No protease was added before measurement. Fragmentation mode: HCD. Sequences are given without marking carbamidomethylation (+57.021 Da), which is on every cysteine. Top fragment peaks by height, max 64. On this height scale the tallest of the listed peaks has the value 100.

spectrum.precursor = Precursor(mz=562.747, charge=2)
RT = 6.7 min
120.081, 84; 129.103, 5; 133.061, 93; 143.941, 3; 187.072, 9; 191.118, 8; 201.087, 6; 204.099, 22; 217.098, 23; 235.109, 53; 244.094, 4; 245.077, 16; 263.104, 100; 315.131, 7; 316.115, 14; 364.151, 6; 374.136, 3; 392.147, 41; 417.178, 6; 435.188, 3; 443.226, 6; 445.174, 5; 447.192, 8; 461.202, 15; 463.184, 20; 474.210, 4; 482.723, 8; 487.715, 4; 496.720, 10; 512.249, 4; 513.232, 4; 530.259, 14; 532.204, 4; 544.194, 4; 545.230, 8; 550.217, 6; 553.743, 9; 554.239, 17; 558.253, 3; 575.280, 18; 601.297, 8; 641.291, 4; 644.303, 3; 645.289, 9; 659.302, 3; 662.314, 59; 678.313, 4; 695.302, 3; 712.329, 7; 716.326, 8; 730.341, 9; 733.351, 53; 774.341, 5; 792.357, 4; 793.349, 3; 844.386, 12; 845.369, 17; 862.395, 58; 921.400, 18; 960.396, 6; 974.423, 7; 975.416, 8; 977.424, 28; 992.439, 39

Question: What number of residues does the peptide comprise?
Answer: A total of 10 residues.

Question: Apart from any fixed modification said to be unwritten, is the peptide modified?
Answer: The answer is no.

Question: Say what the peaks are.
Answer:
133.061,y1
204.099,y2
575.280,y5
662.314,y6
733.351,y7
862.395,y8
977.424,y9
263.104,b2
392.147,b3
463.184,b4
550.217,b5
678.313,b6
792.357,b7
921.400,b8
461.202,b8(2+)
992.439,b9
496.720,b9(2+)
187.072,y2-NH3
315.131,y3-H2O
316.115,y3-NH3
558.253,y5-NH3
644.303,y6-H2O
645.289,y6-NH3
716.326,y7-NH3
844.386,y8-H2O
845.369,y8-NH3
960.396,y9-NH3
374.136,b3-H2O
445.174,b4-H2O
532.204,b5-H2O
774.341,b7-H2O
974.423,b9-H2O
975.416,b9-NH3
487.715,b9-H2O(2+)
235.109,a2
364.151,a3
435.188,a4
553.743,precursor-H2O(2+)
554.239,precursor-NH3(2+)
201.087,internal EA
244.094,internal NE
245.077,internal DE
443.226,internal KNEA
120.081,Imm-F

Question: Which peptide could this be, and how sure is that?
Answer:
* FDEASKNEAN | almost certain